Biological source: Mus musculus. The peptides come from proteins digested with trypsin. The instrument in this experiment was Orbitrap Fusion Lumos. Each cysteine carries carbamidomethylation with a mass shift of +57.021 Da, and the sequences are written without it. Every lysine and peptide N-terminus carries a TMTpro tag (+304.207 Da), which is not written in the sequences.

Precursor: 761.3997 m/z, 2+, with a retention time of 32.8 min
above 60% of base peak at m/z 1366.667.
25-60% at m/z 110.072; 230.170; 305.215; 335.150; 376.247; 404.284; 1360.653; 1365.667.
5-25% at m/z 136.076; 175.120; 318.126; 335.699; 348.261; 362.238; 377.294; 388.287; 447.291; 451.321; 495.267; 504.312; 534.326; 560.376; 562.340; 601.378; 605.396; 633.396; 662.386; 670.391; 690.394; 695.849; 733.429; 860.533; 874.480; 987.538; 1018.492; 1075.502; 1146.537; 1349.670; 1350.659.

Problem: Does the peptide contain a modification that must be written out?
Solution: No, none to report.

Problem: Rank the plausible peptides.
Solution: AAGPCLLAECR (0.99)

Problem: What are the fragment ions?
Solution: 175.120 y1; 305.215 whole tag; 318.126 y2-NH3; 335.150 y2; 348.261 a1; 376.247 b1; 447.291 b2; 504.312 b3; 874.480 b6; 1018.492 y8; 1075.502 y9; 1146.537 y10

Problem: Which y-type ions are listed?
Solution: y1, y2, y8, y9 and y10.

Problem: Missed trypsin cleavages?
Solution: None present.

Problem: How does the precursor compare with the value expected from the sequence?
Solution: The deviation from the calculated m/z of 761.3955 is +5.5 ppm.

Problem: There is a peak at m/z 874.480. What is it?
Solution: m/z 874.480 corresponds to b6, i.e. the first 6 residues (AAGPCL), charge 1+.